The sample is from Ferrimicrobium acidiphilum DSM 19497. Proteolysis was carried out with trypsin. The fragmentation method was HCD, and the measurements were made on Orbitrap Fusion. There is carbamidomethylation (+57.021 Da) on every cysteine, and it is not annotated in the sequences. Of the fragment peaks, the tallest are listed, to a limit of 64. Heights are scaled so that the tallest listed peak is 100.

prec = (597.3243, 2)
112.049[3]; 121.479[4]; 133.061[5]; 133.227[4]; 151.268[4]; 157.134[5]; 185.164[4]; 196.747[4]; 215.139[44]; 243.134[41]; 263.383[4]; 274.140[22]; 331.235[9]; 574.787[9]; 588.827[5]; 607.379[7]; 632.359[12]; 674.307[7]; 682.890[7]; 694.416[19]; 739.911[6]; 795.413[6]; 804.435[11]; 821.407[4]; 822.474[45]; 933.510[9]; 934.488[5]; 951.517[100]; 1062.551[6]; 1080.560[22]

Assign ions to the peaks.
ion	m/z
a2	215.139
b2	243.134
y3	331.235
y5	607.379
y6	694.416
y8	822.474
y9-18	933.510
y9-17	934.488
y9	951.517
y10-18	1062.551
y10	1080.560

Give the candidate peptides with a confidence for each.
LEEGASYLALK, 99%

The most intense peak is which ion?
m/z 951.517 = y9; the last 9 residues (EGASYLALK), charge 1+.

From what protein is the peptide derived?
1-acyl-sn-glycerol-3-phosphate acyltransferase (plsC2, A0A0D8FSB2), residues 136 to 146.